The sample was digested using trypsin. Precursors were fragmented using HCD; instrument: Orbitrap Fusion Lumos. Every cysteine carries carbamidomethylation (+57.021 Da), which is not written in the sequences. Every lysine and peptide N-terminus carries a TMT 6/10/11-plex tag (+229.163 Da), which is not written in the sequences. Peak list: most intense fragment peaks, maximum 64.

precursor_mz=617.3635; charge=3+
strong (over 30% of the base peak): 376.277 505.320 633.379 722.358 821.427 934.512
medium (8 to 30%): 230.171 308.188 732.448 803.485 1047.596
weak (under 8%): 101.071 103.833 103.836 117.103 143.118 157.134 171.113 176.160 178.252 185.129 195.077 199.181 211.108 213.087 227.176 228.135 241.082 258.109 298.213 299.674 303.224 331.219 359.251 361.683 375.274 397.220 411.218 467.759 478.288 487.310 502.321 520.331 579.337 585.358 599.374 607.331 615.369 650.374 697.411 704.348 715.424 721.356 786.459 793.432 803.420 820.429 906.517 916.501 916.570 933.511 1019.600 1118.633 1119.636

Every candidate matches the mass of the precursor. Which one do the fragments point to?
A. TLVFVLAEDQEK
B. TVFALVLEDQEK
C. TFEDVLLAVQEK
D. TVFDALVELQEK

Answer: C (TFEDVLLAVQEK). Matching b and y ions: 4 for A, 4 for B, 14 for C and 4 for D.

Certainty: 0.99
Explained peaks: [(101.071, "imm. Q"), (143.118, "internal AV-CO"), (157.134, "internal LA-CO"), (171.113, "internal AV"), (185.129, "internal LA"), (199.181, "internal LL-CO"), (227.176, "internal LL"), (228.135, "internal VQ"), (230.171, "whole tag"), (258.109, "internal QE"), (298.213, "internal LLA"), (303.224, "a1"), (308.188, "y3-H2O++"), (331.219, "b1"), (359.251, "y1-NH3"), (376.277, "y1"), (478.288, "b2"), (487.310, "y2-H2O"), (505.320, "y2"), (579.337, "a3"), (607.331, "b3"), (615.369, "y3-H2O"), (633.379, "y3"), (704.348, "b4-H2O"), (715.424, "y4-NH3"), (722.358, "b4"), (732.448, "y4"), (786.459, "y5-NH3"), (793.432, "a5"), (803.420, "b5-H2O"), (803.485, "y5"), (821.427, "b5"), (906.517, "a6"), (916.501, "b6-H2O"), (916.570, "y6"), (934.512, "b6"), (1019.600, "a7"), (1047.596, "b7"), (1118.633, "b8"), (1119.636, "b8 M+1")]